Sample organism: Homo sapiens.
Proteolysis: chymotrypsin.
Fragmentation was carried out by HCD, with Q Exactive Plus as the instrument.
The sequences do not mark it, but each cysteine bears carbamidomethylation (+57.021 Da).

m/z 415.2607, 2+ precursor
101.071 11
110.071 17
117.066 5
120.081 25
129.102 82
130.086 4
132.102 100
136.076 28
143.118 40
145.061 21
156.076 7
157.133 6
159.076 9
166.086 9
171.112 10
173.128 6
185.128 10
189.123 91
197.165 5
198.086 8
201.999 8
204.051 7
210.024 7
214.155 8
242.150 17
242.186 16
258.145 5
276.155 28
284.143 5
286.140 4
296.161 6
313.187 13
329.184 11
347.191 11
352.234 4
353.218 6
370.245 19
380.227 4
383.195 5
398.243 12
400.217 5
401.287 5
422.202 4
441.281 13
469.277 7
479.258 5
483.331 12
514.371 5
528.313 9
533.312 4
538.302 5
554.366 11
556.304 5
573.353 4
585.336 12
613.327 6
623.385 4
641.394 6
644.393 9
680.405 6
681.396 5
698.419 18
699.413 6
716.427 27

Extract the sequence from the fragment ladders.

Precursor: m/z 415.2607; charge: 2+; neutral mass: 828.507 Da.

Take water plus a proton (19.018) as the start and read the y series from the C-terminus:
y1 132.102: +113.084 = L/I
y2 189.123: +57.021 = G
y3 276.155: +87.032 = S
y4 347.191: +71.036 = A
y 716.427: +369.236 = an open gap
Last y ion to whole peptide (MH+): 113.09 = L/I

We read the b series from the N-terminus, starting from a proton (1.007):
b2 242.186: +241.179 = possibly K + L/I
b3 370.245: +128.059 = Q
b4 483.331: +113.086 = L/I
b5 554.366: +71.035 = A
b6 641.394: +87.028 = S
b7 698.419: +57.025 = G
MH+ less water exceeds the last b ion by 113.08, corresponding to L/I

The complement of y 716.427 lies 128.09 from b 242.186: K

Assigned peptide LKQLASGL, theoretical mass 828.507 Da. The steps do not tell L from I, so the letters chosen there are not shown by the ladders.

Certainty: confident, 99%
Matched peaks:
ion	m/z
y1+	132.10
y2+	189.12
y3+	276.16
y4+	347.19
y7+	716.43
b2+	242.19
b3+	370.25
b4+	483.33
b5+	554.37
b6+	641.39
b7+	698.42
y2-H2O+	171.11
y3-H2O+	258.15
y4-H2O+	329.18
y7-NH3+	699.41
b3-H2O+	352.23
b3-NH3+	353.22
b6-H2O+	623.39
b7-H2O+	680.41
b7-NH3+	681.40
internal SG-CO	117.07
internal SG	145.06
internal LA-CO	157.13
internal AS	159.08
internal LA	185.13
internal QL-CO	214.16
internal QL	242.15
internal QLA	313.19
internal QLAS	400.22
internal KQLA	441.28
imm. Q	101.07